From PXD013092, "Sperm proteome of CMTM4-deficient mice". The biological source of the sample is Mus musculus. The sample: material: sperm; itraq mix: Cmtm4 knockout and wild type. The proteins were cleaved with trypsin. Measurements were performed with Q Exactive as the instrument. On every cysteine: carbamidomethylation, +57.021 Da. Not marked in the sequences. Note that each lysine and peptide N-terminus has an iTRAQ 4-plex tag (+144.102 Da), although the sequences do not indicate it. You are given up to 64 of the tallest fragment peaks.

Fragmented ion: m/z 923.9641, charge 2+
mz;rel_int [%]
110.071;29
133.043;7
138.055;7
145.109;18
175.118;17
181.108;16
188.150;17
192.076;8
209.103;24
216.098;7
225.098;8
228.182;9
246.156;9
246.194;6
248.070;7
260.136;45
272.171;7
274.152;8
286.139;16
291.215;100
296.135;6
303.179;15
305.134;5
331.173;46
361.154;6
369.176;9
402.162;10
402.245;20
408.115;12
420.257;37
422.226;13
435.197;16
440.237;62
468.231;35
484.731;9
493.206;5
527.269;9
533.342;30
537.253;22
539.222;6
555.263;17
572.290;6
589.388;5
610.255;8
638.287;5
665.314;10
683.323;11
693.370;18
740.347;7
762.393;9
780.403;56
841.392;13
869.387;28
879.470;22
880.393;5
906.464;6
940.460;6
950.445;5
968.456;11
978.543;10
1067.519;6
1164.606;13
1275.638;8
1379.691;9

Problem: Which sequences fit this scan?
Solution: DAHSQGEVVSCLEK (prob. 99%)

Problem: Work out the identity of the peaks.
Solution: 291.215: y1, 440.237: a3, 780.403: y5, 331.173: b2, 260.136: b1, 420.257: y2, 468.231: b3, 533.342: y3, 110.071: imm H, 869.387: b7, 209.103: AH internal, 537.253: b4-H2O, 879.470: y6, 402.245: y2-H2O, 145.109: intact tag, 693.370: y4, 555.263: b4, 181.108: AH-CO internal, 435.197: b7++, 286.139: GEV internal, 303.179: a2, 1164.606: y9, 841.392: a7, 683.323: b5, 968.456: b8, 402.162: SQGE internal, 665.314: b5-H2O, 978.543: y7, 1379.691: y11, 527.269: a4, 762.393: y5-H2O, 484.731: b8++, 1275.638: y10-NH3, 225.098: HS internal, 216.098: SQ internal, 133.043: imm C(cam), 740.347: b6, 248.070: SC internal, 361.154: SCL internal, 940.460: a8, 296.135: AHS internal, 1067.519: b9, 950.445: b8-H2O

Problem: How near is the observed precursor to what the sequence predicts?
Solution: The error is +0.1 ppm, given a calculated m/z of 923.9640.

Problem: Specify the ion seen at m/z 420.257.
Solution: The ion y2 gives the peak at m/z 420.257; it corresponds to the last 2 residues (EK), charge 1+.